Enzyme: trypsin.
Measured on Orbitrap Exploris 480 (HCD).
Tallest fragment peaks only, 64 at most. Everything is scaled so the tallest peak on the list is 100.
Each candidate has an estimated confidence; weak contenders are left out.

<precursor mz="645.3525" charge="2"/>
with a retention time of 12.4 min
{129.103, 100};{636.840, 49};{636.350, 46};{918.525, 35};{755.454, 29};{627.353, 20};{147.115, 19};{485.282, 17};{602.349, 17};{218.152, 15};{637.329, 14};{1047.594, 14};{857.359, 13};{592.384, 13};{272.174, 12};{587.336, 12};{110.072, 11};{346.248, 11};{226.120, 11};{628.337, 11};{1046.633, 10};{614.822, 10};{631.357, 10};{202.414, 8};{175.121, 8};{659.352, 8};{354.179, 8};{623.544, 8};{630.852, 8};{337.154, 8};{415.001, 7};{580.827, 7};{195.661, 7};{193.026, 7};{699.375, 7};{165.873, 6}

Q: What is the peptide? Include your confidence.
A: ENKYYVFKAK
Reliability: almost certain

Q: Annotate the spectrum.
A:
y1: 147.115
y2: 218.152
y3: 346.248
y5: 592.384
y6: 755.454
y7: 918.525
y8: 1046.633
y9++: 580.827
y1-H2O: 129.103
b3-H2O: 354.179
prec-H2O++: 636.350
prec-NH3++: 636.840

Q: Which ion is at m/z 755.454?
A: m/z 755.454 is labelled y6, which refers to the last 6 residues (YVFKAK), charge 1+.